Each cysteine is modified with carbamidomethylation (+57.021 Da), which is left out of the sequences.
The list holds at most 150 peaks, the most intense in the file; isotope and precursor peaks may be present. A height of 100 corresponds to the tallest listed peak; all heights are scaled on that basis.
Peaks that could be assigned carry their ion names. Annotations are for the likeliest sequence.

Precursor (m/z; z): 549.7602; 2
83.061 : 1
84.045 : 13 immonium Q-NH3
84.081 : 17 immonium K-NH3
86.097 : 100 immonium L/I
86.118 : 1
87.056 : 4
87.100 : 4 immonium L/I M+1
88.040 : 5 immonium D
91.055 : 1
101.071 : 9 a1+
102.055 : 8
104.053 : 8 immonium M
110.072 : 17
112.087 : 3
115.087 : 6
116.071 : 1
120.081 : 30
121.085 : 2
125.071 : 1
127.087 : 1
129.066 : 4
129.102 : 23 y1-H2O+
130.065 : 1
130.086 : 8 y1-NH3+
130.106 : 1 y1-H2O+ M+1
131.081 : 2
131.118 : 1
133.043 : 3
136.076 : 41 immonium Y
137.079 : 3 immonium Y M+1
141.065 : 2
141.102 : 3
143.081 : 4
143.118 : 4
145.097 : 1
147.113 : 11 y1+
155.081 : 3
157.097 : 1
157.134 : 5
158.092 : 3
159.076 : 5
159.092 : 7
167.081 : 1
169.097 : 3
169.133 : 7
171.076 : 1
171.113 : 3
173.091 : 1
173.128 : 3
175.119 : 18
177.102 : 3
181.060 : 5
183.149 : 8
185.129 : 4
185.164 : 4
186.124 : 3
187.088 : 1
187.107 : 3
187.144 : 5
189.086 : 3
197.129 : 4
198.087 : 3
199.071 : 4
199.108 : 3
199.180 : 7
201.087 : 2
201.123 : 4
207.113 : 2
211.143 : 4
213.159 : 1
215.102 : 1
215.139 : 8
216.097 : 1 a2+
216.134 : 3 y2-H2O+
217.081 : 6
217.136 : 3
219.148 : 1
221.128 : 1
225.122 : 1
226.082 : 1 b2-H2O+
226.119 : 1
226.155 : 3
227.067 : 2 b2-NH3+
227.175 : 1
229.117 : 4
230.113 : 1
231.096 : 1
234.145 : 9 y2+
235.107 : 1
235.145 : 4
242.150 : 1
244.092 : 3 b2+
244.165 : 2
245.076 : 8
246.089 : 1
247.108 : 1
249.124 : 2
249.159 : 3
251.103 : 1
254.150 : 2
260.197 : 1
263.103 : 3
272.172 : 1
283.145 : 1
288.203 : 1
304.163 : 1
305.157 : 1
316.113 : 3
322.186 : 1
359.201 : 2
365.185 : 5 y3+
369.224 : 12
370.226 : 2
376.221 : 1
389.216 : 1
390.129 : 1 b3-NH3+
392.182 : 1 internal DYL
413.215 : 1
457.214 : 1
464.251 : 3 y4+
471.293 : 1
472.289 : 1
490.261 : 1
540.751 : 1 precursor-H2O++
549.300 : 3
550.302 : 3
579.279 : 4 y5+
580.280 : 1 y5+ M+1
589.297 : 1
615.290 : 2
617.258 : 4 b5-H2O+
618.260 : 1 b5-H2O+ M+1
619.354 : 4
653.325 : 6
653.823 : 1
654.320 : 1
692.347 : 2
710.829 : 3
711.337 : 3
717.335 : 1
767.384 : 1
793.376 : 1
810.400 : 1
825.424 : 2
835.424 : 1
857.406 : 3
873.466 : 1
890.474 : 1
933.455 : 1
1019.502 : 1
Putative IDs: {"QDYLDVMSK": "near certain"}
PTMs: none
Calculated monoisotopic mass: 1097.5063 Da
Matched intensity: 43%
Bonds covered: 6 of 8
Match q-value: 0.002
Species: Phaeocystis antarctica
Neutral mass: 1097.506 Da

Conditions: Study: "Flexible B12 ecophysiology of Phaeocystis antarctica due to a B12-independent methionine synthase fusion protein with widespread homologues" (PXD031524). The origin of the sample is Phaeocystis antarctica. Digestion: trypsin. The mass spectrometer used for acquisition was Q Exactive.